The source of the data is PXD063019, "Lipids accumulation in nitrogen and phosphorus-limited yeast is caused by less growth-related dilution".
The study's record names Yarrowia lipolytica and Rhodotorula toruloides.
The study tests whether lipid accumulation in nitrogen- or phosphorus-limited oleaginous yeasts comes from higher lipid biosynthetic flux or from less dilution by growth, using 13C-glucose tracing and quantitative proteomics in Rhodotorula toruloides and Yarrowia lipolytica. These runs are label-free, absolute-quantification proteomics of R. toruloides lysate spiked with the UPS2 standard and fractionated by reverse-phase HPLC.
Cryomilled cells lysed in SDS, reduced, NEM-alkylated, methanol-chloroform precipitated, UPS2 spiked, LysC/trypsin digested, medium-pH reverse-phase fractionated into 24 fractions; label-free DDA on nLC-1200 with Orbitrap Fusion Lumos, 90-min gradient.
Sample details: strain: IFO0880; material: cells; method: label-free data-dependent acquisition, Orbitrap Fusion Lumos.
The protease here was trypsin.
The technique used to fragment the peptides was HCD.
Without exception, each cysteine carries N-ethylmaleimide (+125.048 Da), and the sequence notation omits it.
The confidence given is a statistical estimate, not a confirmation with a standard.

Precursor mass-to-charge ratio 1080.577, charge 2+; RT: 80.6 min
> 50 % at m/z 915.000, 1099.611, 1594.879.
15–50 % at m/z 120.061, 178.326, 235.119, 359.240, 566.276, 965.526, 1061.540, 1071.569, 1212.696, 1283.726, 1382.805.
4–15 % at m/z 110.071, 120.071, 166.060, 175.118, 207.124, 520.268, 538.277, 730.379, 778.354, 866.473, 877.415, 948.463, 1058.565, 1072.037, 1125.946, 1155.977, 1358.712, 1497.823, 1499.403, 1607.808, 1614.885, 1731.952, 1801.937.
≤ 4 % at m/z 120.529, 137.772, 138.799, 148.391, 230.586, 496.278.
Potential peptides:
1) VMTPHPDVALPSLSIQDALR, 99%
Modified residues: none
Elemental formula: C95H158N26O29S
Backbone bonds with an ion: 12 of 19
Order not shown by the fragments: V1-M2, P11-L13, S14-D17, A18-L19
Marked peaks:
- imm. H, 110.071
- y1, 175.118
- internal PH-CO, 207.124
- internal PH, 235.119
- y3, 359.240
- internal PDVAL, 496.278
- a5, 538.277
- b5, 566.276
- b7, 778.354
- y16^2+, 866.473
- b8, 877.415
- y17^2+, 915.000
- b9, 948.463
- y18^2+, 965.526
- b10, 1061.540
- p-H2O^2+, 1071.569
- y10, 1099.611
- y11, 1212.696
- y12, 1283.726
- b13, 1358.712
- y13, 1382.805
- y14, 1497.823
- y15, 1594.879
- y16, 1731.952
- b17, 1801.937